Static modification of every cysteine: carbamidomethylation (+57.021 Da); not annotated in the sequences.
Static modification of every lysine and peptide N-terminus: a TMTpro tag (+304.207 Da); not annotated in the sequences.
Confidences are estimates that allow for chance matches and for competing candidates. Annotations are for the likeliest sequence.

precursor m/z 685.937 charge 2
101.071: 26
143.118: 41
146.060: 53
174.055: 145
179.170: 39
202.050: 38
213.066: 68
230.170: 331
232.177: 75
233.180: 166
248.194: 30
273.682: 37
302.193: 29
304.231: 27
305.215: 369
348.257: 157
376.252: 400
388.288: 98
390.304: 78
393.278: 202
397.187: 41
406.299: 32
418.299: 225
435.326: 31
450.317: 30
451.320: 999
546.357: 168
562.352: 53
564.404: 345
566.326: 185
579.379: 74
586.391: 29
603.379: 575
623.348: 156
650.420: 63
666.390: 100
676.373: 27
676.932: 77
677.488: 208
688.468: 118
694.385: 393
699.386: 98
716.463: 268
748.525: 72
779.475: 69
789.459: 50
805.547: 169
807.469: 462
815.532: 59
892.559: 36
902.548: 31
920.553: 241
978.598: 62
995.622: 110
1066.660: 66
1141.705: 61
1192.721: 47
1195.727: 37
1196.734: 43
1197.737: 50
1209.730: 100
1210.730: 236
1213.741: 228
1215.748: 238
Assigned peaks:
451.320 y1
564.404 y2
677.488 y3
748.525 y4
805.547 y5
995.622 y6
376.252 b1
566.326 b2
623.348 b3
694.385 b4
807.469 b5
920.553 b6
978.598 y6-NH3
676.373 b4-H2O
789.459 b5-H2O
902.548 b6-H2O
348.257 a1
666.390 a4
779.475 a5
892.559 a6
676.932 p-H2O++
305.215 tag ion
Possible identities:
1) AW(kyn)GALIK, probability 0.90
Modifications: oxidation to kynurenine on W2; Monoisotopic mass: 1369.8579 Da; Matched intensity: 51%; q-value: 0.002; Protein: Nuclear cap-binding protein subunit 3 (NCBP3, Q53F19); Location: 580-586; Order taken from the database: none

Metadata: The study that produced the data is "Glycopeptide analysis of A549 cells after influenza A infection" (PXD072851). Experimental condition: organism: Homo sapiens; influenza A virus; strain: A549; material: cells; fraction: F14. Protease used: trypsin. Fragmentation method: HCD.